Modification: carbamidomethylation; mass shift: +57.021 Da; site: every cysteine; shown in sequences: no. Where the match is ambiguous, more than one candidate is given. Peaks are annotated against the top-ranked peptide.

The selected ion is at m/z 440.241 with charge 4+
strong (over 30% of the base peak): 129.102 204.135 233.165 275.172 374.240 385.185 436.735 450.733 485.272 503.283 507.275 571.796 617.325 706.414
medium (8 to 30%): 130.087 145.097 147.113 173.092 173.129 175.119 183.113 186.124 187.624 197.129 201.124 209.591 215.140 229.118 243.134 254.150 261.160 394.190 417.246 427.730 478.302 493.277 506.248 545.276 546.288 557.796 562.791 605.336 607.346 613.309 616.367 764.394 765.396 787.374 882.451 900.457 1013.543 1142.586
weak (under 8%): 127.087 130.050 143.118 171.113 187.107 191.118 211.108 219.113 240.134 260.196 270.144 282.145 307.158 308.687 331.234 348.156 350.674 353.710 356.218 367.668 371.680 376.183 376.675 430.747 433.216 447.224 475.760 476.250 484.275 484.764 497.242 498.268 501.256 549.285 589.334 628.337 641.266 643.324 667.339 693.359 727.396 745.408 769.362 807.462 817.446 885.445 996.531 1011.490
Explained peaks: 129.102 = y1-H2O, 130.087 = y1-NH3, 143.118 = int. VA-CO, 147.113 = y1, 171.113 = int. VA, 173.129 = int. SI-CO, 183.113 = int. SI-H2O, 186.124 = y2-H2O, 187.107 = y2-NH3, 187.624 = y4^2+, 191.118 = int. AF-CO, 201.124 = int. SI, 204.135 = y2, 211.108 = int. EV-H2O, 215.140 = int. LE-CO, 219.113 = int. AF, 229.118 = int. EV, 240.134 = b2-H2O, 243.134 = int. LE, 275.172 = y3, 307.158 = b5^2+, 308.687 = y6^2+, 348.156 = int. EAF, 350.674 = b6^2+, 356.218 = int. ILE, 374.240 = y4, 385.185 = b7-H2O^2+, 394.190 = b7^2+, 450.733 = b8^2+, 476.250 = b4, 485.272 = y5-H2O, 498.268 = b9-H2O^2+, 503.283 = y5, 507.275 = b9^2+, 562.791 = b10-H2O^2+, 571.796 = b10^2+, 613.309 = b5, 616.367 = y6, 628.337 = b11^2+, 727.396 = y7-H2O, 745.408 = y7, 769.362 = b7-H2O, 787.374 = b7, 882.451 = b8-H2O, 900.457 = b8, 1013.543 = b9, 1142.586 = b10
Candidate: KEAFHSSILELEVAGK (prob. 0.99)
Formula: C79H128N20O25
Monoisotopic mass: 1756.9359 Da
Share of listed intensity explained: 62%
Source protein: Large ribosomal subunit protein bL25 (rplY, Q0KEP9)
Residues: 52-67
Taxon: Cupriavidus necator
Observed mass: 1756.935 Da
Residues whose order the peaks leave open: K1-F4
Probable second peptide in the scan: ATVEFALK (2+, m/z 439.75): 173.092 = b2, 260.196 = y2, 331.234 = y3, 478.302 = y4, 607.346 = y5, 706.414 = y6, 807.462 = y7

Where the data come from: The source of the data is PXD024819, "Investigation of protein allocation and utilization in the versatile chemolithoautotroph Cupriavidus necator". Sample origin: Cupriavidus necator H16. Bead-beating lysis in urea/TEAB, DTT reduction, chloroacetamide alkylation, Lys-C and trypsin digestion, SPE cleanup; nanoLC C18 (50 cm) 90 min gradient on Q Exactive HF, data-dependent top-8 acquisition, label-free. Sample details: strain: H16 (DSM 428); genome: GCA_000009285.2; material: whole cells; setting: chemostat steady state; medium: minimal medium, ammonium limitation (fructose carbon source); dilution rate: 0.20 per hour. Digest: trypsin. Fragment spectra were generated by HCD and measured on Q Exactive HF.